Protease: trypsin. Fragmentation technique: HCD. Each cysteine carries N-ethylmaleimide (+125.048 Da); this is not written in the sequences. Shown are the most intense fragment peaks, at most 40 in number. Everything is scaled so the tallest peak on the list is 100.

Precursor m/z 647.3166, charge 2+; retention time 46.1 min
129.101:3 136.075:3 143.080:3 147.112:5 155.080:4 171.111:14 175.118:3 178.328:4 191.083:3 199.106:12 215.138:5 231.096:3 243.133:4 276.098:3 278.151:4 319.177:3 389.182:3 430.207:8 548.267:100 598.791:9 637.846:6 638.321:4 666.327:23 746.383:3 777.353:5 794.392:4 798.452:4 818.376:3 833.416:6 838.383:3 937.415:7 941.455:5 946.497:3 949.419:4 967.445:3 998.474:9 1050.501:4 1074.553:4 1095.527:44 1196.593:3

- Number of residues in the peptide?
  Its length is 11 residues.

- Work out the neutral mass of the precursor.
  With 1.00728 as the proton mass, (m/z − 1.00728) × 2 = 1292.619 Da.

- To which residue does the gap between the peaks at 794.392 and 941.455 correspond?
  Observed difference: 147.063. Matching residue: phenylalanine (F). Residue mass: 147.068.

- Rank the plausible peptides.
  {"PTPGFQPYQMK": 0.99}

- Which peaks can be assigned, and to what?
  y1-H2O 129.10
Imm-Y 136.08
y1 147.11
internal PG 155.08
a2 171.11
b2 199.11
y2 278.15
y3-NH3 389.18
internal PGFQ 430.21
y9++ 548.27
y10++ 598.79
prec-H2O++ 638.32
y5 666.33
y6-NH3 777.35
y6 794.39
y7 941.46
y8 998.47
y9 1095.53
y10 1196.59